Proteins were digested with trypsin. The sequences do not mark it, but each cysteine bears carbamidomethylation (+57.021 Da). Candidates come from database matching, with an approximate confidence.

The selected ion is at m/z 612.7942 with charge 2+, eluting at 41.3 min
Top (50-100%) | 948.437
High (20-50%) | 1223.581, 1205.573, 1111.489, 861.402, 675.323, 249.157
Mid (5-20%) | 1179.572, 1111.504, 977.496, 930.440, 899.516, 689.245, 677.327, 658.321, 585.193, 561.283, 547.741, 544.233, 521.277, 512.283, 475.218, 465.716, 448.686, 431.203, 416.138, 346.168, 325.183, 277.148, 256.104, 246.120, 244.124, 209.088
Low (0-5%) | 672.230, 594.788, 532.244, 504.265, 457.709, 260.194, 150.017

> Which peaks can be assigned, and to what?
260.194 = y2 +KL | 504.265 = y4 +ED | 561.283 = y5 +G | 675.323 = y6 +N | 861.402 = y7 +W | 431.203 = y7++ | 948.437 = y8 +S | 1111.504 = y9 +Y | 277.148 = b2 +LY | 930.440 = y8-H2O | 465.716 = y8-H2O++ | 547.741 = y9-NH3++ | 346.168 = b3-H2O | 532.244 = b4-H2O | 249.157 = a2 | 416.138 = internal NGED

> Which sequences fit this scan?
LYSWNGEDKL
P(correct): 0.99

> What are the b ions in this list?
b2.

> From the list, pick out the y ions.
y2, y4, y5, y6, y7, y8 and y9.

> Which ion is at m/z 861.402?
m/z: 861.402 | Ion: y7 | Description: the last 7 residues (WNGEDKL), charge 1+

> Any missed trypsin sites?
1 missed: after K9.